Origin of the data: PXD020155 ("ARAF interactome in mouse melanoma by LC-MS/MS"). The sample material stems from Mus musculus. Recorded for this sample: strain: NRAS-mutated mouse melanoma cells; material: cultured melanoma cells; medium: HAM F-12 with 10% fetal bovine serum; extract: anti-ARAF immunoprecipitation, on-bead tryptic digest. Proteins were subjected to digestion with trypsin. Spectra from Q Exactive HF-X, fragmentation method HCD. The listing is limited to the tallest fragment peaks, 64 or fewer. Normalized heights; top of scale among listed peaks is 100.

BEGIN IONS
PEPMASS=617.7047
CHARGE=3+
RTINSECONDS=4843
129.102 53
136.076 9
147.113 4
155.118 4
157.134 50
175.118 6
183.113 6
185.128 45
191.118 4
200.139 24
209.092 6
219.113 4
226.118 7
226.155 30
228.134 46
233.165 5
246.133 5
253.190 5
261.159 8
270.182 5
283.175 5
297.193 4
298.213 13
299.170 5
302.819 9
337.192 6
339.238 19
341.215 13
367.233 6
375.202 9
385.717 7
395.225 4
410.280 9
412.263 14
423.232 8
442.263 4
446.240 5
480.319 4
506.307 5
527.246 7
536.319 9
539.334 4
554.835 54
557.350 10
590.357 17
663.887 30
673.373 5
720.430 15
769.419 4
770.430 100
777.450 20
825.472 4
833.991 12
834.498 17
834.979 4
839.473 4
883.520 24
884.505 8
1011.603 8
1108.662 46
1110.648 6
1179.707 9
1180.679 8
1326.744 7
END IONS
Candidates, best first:
* ALLNIFAPKLPHLFTR (near certain)
Formula: C90H143N23O19 | Theoretical neutral mass: 1850.0931 Da | Precursor error: -0.4 ppm | Intensity explained: 76% | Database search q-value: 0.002 | Source protein: HECT domain E3 ubiquitin protein ligase 4 (Hectd4, E9Q2E4) | Protein positions: 2874-2889 | Protein's organism: Mus musculus | Neutral mass: 1850.092 Da | Peptide ends: one end was not made by the enzyme
Annotation:
- y(6), 770.430
- y(9)++, 554.835
- a(2), 157.134
- y(9), 1108.662
- internal LN, 228.134
- b(2), 185.128
- internal PK, 226.155
- y(11)++, 663.887
- y(7), 883.520
- internal LN-CO, 200.139
- y(13)++, 777.450
- internal PKL, 339.238
- y(10)++, 590.357
- y(14)++ 13C, 834.498
- y(12)++, 720.430
- b(3), 298.213
- internal LLN, 341.215
- y(14)++, 833.991
- y(4), 536.319
- y(10), 1179.707
- internal NIF, 375.202
- y(3), 423.232
- internal IF, 261.159
- y(8), 1011.603
- y(6)++, 385.717
- y(5)++, 337.192
- y(1), 175.118
- y(5), 673.373
- internal NIFA, 446.240
- internal IF-CO, 233.165
- y(8)++, 506.307
- y(7)++, 442.263
- internal APK, 297.193
- internal FA, 219.113
- internal FA-CO, 191.118
- b(4)-NH3, 395.225
- y(14)-NH3++, 825.472